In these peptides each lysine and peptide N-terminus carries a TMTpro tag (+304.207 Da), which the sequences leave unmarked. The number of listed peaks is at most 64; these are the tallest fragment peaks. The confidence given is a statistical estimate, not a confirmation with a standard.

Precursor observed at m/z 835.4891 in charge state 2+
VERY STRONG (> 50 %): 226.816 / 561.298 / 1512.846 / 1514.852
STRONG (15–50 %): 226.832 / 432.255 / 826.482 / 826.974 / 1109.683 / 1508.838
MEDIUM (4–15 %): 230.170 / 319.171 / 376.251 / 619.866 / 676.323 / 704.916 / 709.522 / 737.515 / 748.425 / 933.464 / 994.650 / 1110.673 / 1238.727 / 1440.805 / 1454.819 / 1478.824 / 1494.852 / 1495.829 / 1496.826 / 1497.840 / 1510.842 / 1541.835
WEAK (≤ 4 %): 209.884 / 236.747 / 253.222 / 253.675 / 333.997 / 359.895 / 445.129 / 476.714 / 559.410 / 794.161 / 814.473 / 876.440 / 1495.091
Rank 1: KGTVDELGSR
ID confidence: 0.99
Modified residues: only the fixed ones
Formula: C59[13C]14H126N16[15N]4O23
Mass error: -1.2 ppm
Intensity explained: 33%
Backbone bonds with an ion: 8 of 9
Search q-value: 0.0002
From protein: Uncharacterized protein (Bd2463, Q6MKD6)
Measured neutral mass: 1668.964 Da
Order not shown by the fragments: T3-V4
Explained peaks: 319.171 is y3, 432.255 is y4, 561.298 is y5, 676.323 is y6, 876.440 is y8, 933.464 is y9, 737.515 is b1, 994.650 is b4, 1109.683 is b5, 1238.727 is b6, 619.866 is b6²⁺, 704.916 is b8²⁺, 748.425 is b9²⁺, 1478.824 is b9-NH3, 709.522 is a1, 826.482 is p-H2O²⁺, 826.974 is p-NH3²⁺

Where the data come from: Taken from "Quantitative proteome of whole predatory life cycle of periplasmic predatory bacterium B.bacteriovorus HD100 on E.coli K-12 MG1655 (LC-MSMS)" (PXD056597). organism=Bdellovibrio bacteriovorus HD100. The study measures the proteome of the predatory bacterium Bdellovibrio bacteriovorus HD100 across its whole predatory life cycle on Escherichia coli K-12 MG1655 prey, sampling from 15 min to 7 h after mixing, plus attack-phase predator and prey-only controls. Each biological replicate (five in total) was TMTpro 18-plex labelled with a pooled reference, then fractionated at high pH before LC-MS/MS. Conditions of this sample: strain: HD100 and K-12 MG1655; material: cell pellet; genotype: wild type; medium: Ca/HEPES buffer. The peptides come from proteins digested with trypsin. The mass spectrometer used for acquisition was Orbitrap Fusion Lumos.